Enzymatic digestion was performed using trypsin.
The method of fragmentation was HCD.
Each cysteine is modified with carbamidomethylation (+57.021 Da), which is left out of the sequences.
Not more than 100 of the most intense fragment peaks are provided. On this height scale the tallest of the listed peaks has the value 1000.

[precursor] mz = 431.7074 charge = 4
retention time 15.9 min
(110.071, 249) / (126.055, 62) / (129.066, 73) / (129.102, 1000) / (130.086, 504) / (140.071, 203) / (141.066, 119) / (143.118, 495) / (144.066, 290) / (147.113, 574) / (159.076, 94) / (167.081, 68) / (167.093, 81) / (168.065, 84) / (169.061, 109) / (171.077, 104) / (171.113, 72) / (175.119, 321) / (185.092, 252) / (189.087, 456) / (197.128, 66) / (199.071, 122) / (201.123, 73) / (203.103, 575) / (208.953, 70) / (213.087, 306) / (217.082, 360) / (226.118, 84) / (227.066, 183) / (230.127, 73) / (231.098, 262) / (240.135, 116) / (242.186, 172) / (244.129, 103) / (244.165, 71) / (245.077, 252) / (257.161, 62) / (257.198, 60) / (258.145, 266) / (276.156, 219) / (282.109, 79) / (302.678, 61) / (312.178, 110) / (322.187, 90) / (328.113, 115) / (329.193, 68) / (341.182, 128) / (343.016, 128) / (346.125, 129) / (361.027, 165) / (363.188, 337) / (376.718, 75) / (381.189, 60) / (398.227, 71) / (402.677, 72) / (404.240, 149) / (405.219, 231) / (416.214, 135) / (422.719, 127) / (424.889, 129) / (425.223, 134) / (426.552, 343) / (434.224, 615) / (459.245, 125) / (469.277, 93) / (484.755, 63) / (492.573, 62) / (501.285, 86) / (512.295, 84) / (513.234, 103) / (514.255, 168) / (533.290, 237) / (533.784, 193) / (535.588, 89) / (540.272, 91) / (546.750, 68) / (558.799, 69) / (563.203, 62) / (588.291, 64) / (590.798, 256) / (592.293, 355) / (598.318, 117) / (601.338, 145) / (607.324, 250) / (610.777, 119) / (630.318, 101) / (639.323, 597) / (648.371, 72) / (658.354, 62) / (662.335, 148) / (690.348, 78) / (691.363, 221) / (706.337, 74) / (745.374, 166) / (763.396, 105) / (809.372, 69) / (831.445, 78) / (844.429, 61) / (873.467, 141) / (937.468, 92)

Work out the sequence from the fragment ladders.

Precursor neutral mass is 1722.800 Da (m/z 431.7074, charge state 4+).

Here is the y series, read from the C-terminus and starting from water plus a proton (19.018):
y1 147.113: +128.095 = K
y2 276.156: +129.043 = E
y3 363.188: +87.032 = S
y4 434.224: +71.036 = A
y5 533.290: +99.066 = V
y6 662.335: +129.045 = E
y7 809.372: +147.037 = M(+15.99)
y8 937.468: +128.096 = K
Step from the final y ion to the whole peptide (MH+): 786.34 = a gap (residues unknown)

Take a proton (1.007) as the start and read the b series from the N-terminus:
b2 231.098: +230.091 = a gap that may be E + T, or M + V (this step gives no order)
b3 346.125: +115.027 = D

The complement of y 937.468 lies 441.22 from b 346.125: a gap (residues unknown)

So far the sequence reads {230.091}D{441.22}KM[Oxidation]EVASEK, with masses in place of the unread parts.

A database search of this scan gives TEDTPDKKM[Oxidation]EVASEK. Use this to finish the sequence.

- TE: calculated 230.090, observed 230.091
- TPDK: calculated 441.222, observed 441.22
The peptide's calculated mass is 1722.798 Da.

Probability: 0.99
Labelled peaks:
147.113,y1
276.156,y2
363.188,y3
434.224,y4
533.290,y5
662.335,y6
809.372,y7
937.468,y8
590.798,y10^2
639.323,y11^2
426.552,y11^3
231.098,b2
346.125,b3
129.102,y1-18
130.086,y1-17
258.145,y2-18
416.214,y4-18
745.374,y7-64
873.467,y8-64
558.799,y10-64^2
607.324,y11-64^2
630.318,y11-18^2
213.087,b2-18
328.113,b3-18
203.103,a2
341.182,internal PDK
469.277,internal PDKK